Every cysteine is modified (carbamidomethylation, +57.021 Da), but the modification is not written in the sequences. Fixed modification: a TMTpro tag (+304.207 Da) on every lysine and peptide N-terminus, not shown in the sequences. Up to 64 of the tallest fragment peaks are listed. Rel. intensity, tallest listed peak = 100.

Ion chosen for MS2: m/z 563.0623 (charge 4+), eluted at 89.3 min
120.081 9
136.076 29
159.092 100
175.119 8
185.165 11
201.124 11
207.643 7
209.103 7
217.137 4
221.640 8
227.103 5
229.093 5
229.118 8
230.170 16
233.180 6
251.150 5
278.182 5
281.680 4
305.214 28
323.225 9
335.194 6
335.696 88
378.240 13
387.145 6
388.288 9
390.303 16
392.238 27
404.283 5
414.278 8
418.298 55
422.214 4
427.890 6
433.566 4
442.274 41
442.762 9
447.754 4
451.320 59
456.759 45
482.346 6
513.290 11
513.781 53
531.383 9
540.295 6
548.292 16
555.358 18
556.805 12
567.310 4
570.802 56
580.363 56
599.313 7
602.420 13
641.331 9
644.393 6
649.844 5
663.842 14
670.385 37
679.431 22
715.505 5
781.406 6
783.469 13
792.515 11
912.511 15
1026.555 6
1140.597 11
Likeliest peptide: HLDLENNWMLVEK - 99%
Modifications: only the fixed ones
Elemental formula: C89[13C]14H163N21[15N]4O28S
Theoretical neutral mass: 2248.2171 Da
Share of listed intensity explained: 67%
Protein's organism: Rattus norvegicus
Measured neutral mass: 2248.220 Da
Order not fixed by the main ion series: none
Ions assigned:
120.081 9 none
136.076 29 none
159.092 100 imm W
175.119 8 none
185.165 11 none
201.124 11 int. LD-CO
207.643 7 none
209.103 7 none
217.137 4 none
221.640 8 b1^2+
227.103 5 none
229.093 5 int. NN
229.118 8 int. LD
230.170 16 none
233.180 6 none
251.150 5 none
278.182 5 b2^2+
281.680 4 y2-H2O^2+
305.214 28 tag ion
323.225 9 none
335.194 6 none
335.696 88 b3^2+
378.240 13 none
387.145 6 none
388.288 9 none
390.303 16 none
392.238 27 b4^2+
404.283 5 none
414.278 8 a1
418.298 55 none
422.214 4 none
427.890 6 none
433.566 4 none
442.274 41 b1
442.762 9 none
447.754 4 b5-H2O^2+
451.320 59 y1
456.759 45 b5^2+
482.346 6 none
513.290 11 none
513.781 53 b6^2+
531.383 9 none
540.295 6 none
548.292 16 none
555.358 18 b2
556.805 12 none
567.310 4 none
570.802 56 b7^2+
580.363 56 y2
599.313 7 none
602.420 13 none
641.331 9 none
644.393 6 none
649.844 5 none
663.842 14 b8^2+
670.385 37 b3
679.431 22 y3
715.505 5 none
781.406 6 none
783.469 13 b4
792.515 11 y4
912.511 15 b5
1026.555 6 b6
1140.597 11 b7

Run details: The sample under study is from Rattus norvegicus. Experimental condition: strain: Wistar (RjHan:WI), male; material: liver; fraction: 1. Protease for the digest: trypsin. Fragmentation was carried out by HCD, with Q Exactive HF as the instrument.